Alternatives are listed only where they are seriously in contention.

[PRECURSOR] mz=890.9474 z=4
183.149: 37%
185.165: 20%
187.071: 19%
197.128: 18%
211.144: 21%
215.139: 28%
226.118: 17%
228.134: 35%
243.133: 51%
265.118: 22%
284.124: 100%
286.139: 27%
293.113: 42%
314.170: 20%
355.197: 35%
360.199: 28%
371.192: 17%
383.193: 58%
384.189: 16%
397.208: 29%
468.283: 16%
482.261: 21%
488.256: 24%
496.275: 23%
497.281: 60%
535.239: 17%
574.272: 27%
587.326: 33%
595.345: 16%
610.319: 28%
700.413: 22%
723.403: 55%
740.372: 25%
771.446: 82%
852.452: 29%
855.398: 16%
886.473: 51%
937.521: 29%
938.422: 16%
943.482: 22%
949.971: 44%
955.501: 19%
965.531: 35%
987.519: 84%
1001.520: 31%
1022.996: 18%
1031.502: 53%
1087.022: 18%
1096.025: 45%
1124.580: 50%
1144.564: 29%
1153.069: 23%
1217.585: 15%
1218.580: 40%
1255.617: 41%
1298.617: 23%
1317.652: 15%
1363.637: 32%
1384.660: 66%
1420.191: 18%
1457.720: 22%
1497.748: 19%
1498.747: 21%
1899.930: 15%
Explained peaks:
360.199 y3
488.256 y4
587.326 y5
700.413 y6
771.446 y7
886.473 y8
987.519 y9
1124.580 y10
1255.617 y11
1384.660 y12
1497.748 y13
949.971 y17(2+)
1031.502 y18(2+)
1096.025 y19(2+)
1298.617 y22(2+)
211.144 b2
397.208 b4
496.275 b5
595.345 b6
723.403 b7
965.531 b9
740.372 y13-18(2+)
1022.996 y18-17(2+)
1087.022 y19-18(2+)
1144.564 b20-18(2+)
183.149 a2
468.283 a5
187.071 AD internal
215.139 LE-28 internal
228.134 VQ internal
243.133 LE internal
265.118 EY-28 internal
284.124 PAD internal
286.139 ADV internal
293.113 EY internal
314.170 DVV internal
371.192 QLE internal
383.193 PADV internal
482.261 PADVV internal
535.239 LEYE internal
610.319 PADVVQ internal
1498.747 y13 isotope
Peptide: LPADVVQLEYELEYGTDKIEMHTDALVQGQR
ID confidence: firm, 99%
Competing matches: -
Modifications: none
Formula: C156H246N40O53S
Monoisotopic mass: 3559.7505 Da
Error: +2.8 ppm
Backbone bonds with an ion: 20 of 30
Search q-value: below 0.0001
From protein: Adenine phosphoribosyltransferase (apt, Q8KFM9)
Position in protein: 85-115
Measured neutral mass: 3559.760 Da
Residues the ladder does not order: L1-P2, A3-D4, L8-E9, Y10-L12, G15-K18, G29-R31

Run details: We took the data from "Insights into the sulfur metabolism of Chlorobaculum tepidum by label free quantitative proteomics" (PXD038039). Taxon: Chlorobaculum tepidum TLS. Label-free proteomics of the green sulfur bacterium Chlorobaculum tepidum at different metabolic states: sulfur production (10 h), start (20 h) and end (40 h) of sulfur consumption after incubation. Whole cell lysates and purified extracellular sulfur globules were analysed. The sample: material: whole cell lysate; time: 20 hours post incubation. The proteins underwent trypsin digestion. Method used for fragmentation: HCD.